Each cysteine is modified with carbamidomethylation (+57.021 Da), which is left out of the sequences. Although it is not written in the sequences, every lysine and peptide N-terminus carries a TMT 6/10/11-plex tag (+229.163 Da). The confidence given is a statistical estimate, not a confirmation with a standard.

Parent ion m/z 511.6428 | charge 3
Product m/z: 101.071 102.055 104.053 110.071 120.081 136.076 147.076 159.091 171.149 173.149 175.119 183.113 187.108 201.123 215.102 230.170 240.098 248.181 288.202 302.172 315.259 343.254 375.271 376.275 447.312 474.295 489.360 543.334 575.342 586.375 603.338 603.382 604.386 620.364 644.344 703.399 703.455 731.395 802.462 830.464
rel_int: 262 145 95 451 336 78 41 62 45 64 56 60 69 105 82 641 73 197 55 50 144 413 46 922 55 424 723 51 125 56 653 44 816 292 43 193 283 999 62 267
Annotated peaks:
m/z 101.071: imm(Q)
m/z 102.055: imm(E)
m/z 104.053: imm(M)
m/z 187.108: internal VD-CO
m/z 215.102: internal VD
m/z 230.170: tag ion
m/z 315.259: a1
m/z 343.254: b1
m/z 376.275: y1
m/z 474.295: b2
m/z 489.360: y2
m/z 575.342: a3
m/z 586.375: y3-H2O
m/z 603.338: b3
m/z 604.386: y3
m/z 703.399: a4
m/z 703.455: y4
m/z 731.395: b4
m/z 830.464: b5
Plausible peptides: {"IMEQVVDLK": 0.99}
Modified residues: only the fixed ones
Formula: C63[13C]8H123N13[15N]2O19S
Precursor error: +1.1 ppm
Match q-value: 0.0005
Protein: NCC receptor 1 like protein (NCCRP 1 like, Q8AYM2)
Taxon: Oreochromis niloticus
Order not shown by the fragments: none

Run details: The sample originates from Oreochromis niloticus niloticus. Recorded for this sample: fraction: 10. Digestion was done with trypsin. The measurements used Q Exactive as the mass spectrometer and HCD for fragmentation.